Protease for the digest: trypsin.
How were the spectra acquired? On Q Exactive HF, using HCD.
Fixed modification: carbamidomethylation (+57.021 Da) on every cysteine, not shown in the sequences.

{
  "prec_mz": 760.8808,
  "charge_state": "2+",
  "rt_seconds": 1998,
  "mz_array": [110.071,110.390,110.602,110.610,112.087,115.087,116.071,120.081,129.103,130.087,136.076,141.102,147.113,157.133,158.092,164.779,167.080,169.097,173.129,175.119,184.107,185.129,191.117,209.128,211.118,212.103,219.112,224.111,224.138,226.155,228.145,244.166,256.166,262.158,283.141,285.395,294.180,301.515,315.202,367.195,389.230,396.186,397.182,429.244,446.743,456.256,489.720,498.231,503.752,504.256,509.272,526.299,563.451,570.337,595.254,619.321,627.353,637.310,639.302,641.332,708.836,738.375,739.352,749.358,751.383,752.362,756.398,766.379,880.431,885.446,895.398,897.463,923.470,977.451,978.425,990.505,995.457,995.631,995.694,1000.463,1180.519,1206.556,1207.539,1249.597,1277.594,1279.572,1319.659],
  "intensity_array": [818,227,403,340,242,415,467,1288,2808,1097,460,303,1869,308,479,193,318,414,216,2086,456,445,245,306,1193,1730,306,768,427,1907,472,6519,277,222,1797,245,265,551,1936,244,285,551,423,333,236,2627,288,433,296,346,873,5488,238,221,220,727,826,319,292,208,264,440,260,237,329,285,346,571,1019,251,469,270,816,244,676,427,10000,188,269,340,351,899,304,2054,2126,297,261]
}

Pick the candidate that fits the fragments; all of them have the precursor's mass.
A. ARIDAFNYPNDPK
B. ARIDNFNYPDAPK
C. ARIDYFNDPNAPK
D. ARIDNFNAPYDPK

C, sequence ARIDYFNDPNAPK.

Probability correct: 0.99
Ion assignments: 112.09: immonium R-NH3; 120.08: immonium F; 129.10: y1-H2O; 130.09: y1-NH3; 136.08: immonium Y; 141.10: internal-AP-CO; 147.11: y1; 169.10: internal-AP; 184.11: internal-PN-CO; 211.12: b2-NH3; 212.10: internal-PN; 226.16: y2-H2O; 228.15: b2; 244.17: y2; 283.14: internal-PNA; 315.20: y3; 429.24: y4; 456.26: b4; 489.72: b8-NH3++; 498.23: b8++; 509.27: y5-NH3; 526.30: y5; 619.32: b5; 639.30: b11++; 641.33: y6; 749.36: b6-NH3; 752.36: parent-NH3++; 766.38: b6; 880.43: b7; 977.45: b8-H2O; 978.43: b8-NH3; 995.46: b8; 1180.52: y10; 1206.56: b10; 1249.60: a11; 1277.59: b11